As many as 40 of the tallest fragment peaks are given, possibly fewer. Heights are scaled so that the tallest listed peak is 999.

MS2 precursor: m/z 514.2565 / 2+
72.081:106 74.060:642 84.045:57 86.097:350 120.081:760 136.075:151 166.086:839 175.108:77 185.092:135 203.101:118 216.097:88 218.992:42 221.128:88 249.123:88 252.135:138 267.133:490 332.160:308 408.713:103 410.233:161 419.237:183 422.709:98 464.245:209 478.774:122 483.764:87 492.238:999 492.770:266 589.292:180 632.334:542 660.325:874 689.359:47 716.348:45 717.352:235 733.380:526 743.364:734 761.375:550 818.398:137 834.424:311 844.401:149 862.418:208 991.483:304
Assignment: RMGFPATTF
Match confidence: almost certain
Modified residues: none
Chemical formula: C47H70N12O12S
Calculated monoisotopic mass: 1026.4957 Da
Mass error: +2.7 ppm
Share of listed intensity explained: 73%
Bonds covered: 5 of 8
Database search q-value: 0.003
Peak assignments: 166.086 = y1, 267.133 = y2, 492.238 = b4, 589.292 = b5, 660.325 = b6, 761.375 = b7, 862.418 = b8, 249.123 = y2-H2O, 743.364 = b7-H2O, 422.709 = b8-H2O++, 464.245 = a4, 632.334 = a6, 733.380 = a7, 834.424 = a8, 175.108 = int. TT-CO, 185.092 = int. TT-H2O, 203.101 = int. TT, 74.060 = immonium T, 120.081 = immonium F

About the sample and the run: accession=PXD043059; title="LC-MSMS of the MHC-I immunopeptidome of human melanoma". The sample was taken from Homo sapiens. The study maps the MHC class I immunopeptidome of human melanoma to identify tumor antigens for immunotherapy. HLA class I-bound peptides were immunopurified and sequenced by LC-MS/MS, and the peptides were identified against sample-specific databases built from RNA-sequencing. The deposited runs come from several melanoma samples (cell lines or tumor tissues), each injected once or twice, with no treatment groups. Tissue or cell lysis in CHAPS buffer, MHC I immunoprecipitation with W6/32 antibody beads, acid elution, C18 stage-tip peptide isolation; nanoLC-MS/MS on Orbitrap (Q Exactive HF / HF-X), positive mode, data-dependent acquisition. Experimental condition: extract: MHC class I immunoprecipitated peptides. Enzyme: none (no digestion step).